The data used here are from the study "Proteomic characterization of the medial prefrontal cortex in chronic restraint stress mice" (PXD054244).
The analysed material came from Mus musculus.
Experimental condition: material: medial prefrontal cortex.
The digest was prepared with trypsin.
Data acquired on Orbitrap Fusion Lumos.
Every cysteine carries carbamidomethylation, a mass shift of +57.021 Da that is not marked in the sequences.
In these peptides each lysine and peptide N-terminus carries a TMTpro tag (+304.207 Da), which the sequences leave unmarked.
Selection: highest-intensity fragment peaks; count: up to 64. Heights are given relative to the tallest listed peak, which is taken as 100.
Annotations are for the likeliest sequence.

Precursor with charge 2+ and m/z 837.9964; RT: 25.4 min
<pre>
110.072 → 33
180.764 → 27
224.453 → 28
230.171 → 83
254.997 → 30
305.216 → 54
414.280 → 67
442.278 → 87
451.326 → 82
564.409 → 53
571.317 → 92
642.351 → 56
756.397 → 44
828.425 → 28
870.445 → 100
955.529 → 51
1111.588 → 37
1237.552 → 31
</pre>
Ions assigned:
m/z 110.072: Imm-H
m/z 305.216: cleaved tag
m/z 414.280: a1
m/z 442.278: b1
m/z 451.326: y1
m/z 564.409: y2
m/z 571.317: b2
m/z 642.351: b3
m/z 756.397: b4
m/z 870.445: b5
m/z 1111.588: b7
Sequence: HEANNLQLK
Confidence in the match: 99%
PTMs: only the fixed ones; Calculated monoisotopic mass: 1673.9710 Da; Error: +4.3 ppm; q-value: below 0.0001; Source protein: Stress-induced-phosphoprotein 1 (Stip1, Q60864); Residues: 101-109; Protein's organism: Mus musculus; Observed mass: 1673.978 Da